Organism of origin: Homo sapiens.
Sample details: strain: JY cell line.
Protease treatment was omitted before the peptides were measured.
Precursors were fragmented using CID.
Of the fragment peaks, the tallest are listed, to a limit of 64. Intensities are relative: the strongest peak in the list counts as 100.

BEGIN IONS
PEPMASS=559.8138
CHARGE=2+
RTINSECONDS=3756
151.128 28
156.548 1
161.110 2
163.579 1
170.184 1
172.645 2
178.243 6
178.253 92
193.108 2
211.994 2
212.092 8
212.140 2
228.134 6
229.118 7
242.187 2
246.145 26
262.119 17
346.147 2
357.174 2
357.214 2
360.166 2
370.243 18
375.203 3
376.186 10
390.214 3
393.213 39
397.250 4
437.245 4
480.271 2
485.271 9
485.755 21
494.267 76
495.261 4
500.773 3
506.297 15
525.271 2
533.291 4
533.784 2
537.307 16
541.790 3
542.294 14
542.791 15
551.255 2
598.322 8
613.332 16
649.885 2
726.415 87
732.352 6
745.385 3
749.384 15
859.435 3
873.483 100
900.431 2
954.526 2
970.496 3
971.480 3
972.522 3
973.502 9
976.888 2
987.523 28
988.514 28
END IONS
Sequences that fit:
- KLQDQIFNL - high
PTMs: none | Formula: C51H83N13O15 | Monoisotopic mass: 1117.6132 Da | Precursor error: -0.1 ppm | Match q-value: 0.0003 | Precursor neutral mass: 1117.613 Da | Order taken from the database: K1-L2
Annotation: 228.134 is y_2-H2O, 229.118 is y_2-NH3, 242.187 is b_2, 246.145 is y_2, 262.119 is internal-FN, 357.174 is internal-LQD, 370.243 is b_3, 375.203 is y_3-H2O, 376.186 is y_3-NH3, 393.213 is y_3, 437.245 is b_7++, 485.271 is b_4, 485.755 is b_8-NH3++, 494.267 is b_8++, 506.297 is y_4, 613.332 is b_5, 726.415 is b_6, 732.352 is y_6-NH3, 749.384 is y_6, 859.435 is y_7-H2O, 873.483 is b_7, 970.496 is b_8-NH3, 972.522 is y_8-H2O, 973.502 is y_8-NH3, 987.523 is b_8